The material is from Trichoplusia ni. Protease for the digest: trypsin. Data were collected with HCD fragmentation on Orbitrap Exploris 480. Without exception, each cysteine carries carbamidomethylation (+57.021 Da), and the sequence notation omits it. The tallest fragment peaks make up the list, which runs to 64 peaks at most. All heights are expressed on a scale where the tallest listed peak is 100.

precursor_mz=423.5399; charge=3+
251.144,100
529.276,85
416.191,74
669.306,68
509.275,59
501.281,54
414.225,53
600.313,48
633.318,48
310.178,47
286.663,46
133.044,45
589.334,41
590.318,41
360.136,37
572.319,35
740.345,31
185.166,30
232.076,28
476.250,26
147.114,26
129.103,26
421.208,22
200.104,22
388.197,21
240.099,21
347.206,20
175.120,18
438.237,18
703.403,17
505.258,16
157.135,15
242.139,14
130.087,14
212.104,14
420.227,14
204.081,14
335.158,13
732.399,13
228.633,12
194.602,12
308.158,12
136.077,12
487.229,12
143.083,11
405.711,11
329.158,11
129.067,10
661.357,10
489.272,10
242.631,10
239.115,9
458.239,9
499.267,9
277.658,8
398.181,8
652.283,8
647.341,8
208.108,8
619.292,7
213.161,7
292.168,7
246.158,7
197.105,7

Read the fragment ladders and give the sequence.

Taking the precursor at m/z 423.5399 with its charge of 3+, we get a neutral mass of 1267.598 Da.

y ladder (C-terminus first), start = water + proton (19.018):
y1 147.114: +128.096 = K
y2 310.178: +163.064 = Y
y3 438.237: +128.059 = Q
y4 509.275: +71.038 = A
y5 669.306: +160.031 = C(+57.02)
y6 740.345: +71.039 = A
From the end of the y ladder to the whole peptide (MH+): 528.26 = unidentified residues

Reading the b ions from the N-terminus, with a proton (1.007) as the start:
b ion 329.158: +328.151 = unidentified residues
b ion 416.191: +87.033 = S
b ion 529.276: +113.085 = L/I
b ion 600.313: +71.037 = A

That gives (328.151 Da)SLACAQYK; these steps do not settle the rest. Leu and Ile weigh the same, so both are written L.

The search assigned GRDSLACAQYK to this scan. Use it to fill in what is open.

The gap of 328.151 is GRD, calculated 328.150.
Its calculated mass is 1267.598 Da, and the precursor gives 1267.598.

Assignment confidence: 0.99
Annotated peaks: y1-H2O (129.103) | y1-NH3 (130.087) | imm. C(cam) (133.044) | imm. Y (136.077) | y1 (147.114) | b2-NH3 (197.105) | y2-H2O (292.168) | y2 (310.178) | b3 (329.158) | y5^2 (335.158) | internal CAQ (360.136) | a4 (388.197) | b4-H2O (398.181) | b4 (416.191) | y3-H2O (420.227) | y3-NH3 (421.208) | y3 (438.237) | a5 (501.281) | y4 (509.275) | b5 (529.276) | a6 (572.319) | b6 (600.313) | y5-NH3 (652.283) | y5 (669.306) | y6 (740.345)